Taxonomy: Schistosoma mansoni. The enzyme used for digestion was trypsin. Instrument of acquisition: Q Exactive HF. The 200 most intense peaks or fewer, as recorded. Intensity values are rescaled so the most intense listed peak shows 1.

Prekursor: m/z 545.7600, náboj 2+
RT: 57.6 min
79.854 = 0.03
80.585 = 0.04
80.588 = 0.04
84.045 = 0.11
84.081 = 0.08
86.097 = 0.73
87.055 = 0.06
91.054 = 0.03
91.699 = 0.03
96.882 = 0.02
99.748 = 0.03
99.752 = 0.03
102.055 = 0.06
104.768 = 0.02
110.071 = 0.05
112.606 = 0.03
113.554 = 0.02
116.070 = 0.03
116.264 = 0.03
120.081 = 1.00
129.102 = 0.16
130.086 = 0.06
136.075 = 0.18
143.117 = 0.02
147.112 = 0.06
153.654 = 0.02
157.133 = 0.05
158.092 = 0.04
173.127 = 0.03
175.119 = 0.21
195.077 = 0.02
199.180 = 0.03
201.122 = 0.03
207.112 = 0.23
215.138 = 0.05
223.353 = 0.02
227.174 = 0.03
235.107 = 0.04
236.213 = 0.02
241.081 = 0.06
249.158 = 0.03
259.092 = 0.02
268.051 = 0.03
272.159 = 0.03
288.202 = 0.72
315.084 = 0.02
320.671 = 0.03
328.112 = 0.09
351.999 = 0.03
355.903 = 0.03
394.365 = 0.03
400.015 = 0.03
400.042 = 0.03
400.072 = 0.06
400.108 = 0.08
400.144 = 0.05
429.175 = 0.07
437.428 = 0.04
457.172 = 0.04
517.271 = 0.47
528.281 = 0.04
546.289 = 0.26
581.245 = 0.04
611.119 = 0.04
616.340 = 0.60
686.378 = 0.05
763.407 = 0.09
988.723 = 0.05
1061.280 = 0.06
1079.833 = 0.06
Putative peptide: [Gln->pyro-Glu]-QESFVNDIR
Match confidence: 0.99
Also possible: none close
Formula: C47H71N13O17
Calculated mass: 1089.5091 Da
Error: -3.3 ppm
Matched intensity: 64%
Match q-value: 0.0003
Precursor neutral mass: 1089.505 Da
Residues whose order the peaks leave open: Q1-E2, N6-D7
Matched peaks:
175.119 y1
288.202 y2
517.271 y4
616.340 y5
763.407 y6
241.081 b2
328.112 b3
158.092 y1-NH3
457.172 b4-H2O
84.045 a1
207.112 internal SF-CO
235.107 internal SF
86.097 L/I immonium
87.055 N immonium
102.055 E immonium
120.081 F immonium